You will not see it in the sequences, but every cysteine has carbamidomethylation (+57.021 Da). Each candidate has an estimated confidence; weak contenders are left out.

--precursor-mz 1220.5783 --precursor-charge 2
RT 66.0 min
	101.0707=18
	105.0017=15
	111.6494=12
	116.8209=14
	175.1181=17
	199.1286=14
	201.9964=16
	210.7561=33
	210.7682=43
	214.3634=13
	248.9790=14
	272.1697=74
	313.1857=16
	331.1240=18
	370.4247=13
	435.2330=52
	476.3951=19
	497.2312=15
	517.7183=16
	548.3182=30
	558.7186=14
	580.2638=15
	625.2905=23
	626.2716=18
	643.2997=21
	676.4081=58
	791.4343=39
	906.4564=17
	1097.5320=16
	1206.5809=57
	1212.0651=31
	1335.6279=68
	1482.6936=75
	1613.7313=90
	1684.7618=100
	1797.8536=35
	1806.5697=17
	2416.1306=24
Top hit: IAQDNTLAMFEWNDDKLYPR
How sure: 0.99
Mods: none
Calculated mass: 2439.1529 Da
Precursor mass error: -4.4 ppm
Backbone bonds with an ion: 14 of 19
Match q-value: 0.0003
Protein match: Acidic mammalian chitinase-like (LOC116307680, A0A6P8J1N3)
Position in protein: 58-77
Observed mass: 2439.142 Da
Ion assignments: 1684.76 y13 | 1613.73 y12 | 1482.69 y11 | 272.17 y2 | 1335.63 y10 | 676.41 y5 | 1206.58 y9 | 435.23 y3 | 791.43 y6 | 1797.85 y14 | 1212.07 precursor-NH3²⁺ | 548.32 y4 | 625.29 b6-H2O | 643.30 b6 | 626.27 b6-NH3 | 331.12 DNT internal | 101.07 imm Q | 175.12 y1 | 906.46 y7 | 313.19 b3

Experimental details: The origin of the sample is Actinia fragacea. Conditions of this sample: extract: SDT buffer protein extract, trypsin digest. The protease used was trypsin. The mass spectrometer used for acquisition was Q Exactive HF.